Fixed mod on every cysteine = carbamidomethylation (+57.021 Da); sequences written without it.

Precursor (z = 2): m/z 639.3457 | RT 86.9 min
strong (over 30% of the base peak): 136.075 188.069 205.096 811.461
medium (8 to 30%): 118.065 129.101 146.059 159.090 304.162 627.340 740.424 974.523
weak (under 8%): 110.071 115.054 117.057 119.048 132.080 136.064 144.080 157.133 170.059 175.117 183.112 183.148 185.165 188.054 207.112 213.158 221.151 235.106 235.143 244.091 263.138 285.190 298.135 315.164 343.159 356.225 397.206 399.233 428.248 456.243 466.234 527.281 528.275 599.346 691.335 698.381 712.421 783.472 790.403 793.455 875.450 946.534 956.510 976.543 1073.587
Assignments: 136.075 Imm-Y, 811.461 b9, 205.096 y1, 974.523 b10, 627.340 b7, 740.424 b8, 159.090 Imm-W, 304.162 y2, 528.275 b6, 1073.587 b11, 235.143 internal-YV-28, 599.346 a7, 244.091 internal-GGE, 946.534 a10, 343.159 internal-VGGE, 207.112 internal-AY-28, 956.510 b10-18, 235.106 internal-AY, 399.233 b5, 285.190 b3, 793.455 b9-18, 185.165 internal-VL-28, 263.138 internal-YV, 213.158 internal-VL
Peptide: KGVGGEVLAYVW
Certainty: firm
Runners-up: none found
Monoisotopic mass: 1276.6816 Da; Share of listed intensity explained: 53%; Protein match: Small ribosomal subunit protein uS8 (rpsH, P49399); Protein positions: 121-132; Measured neutral mass: 1276.677 Da; Order not shown by the fragments: K1-V3

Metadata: The specimen is from Streptomyces coelicolor A3(2). Recorded for this sample: strain: A3(2); material: 70S ribosome fraction; genotype: wblC deletion mutant; treatment: tetracycline; dose: 0.25 µg/ml; time: 2 h. The protein sample was treated with trypsin for digestion. Tandem mass spectra were obtained on Q Exactive by means of HCD fragmentation.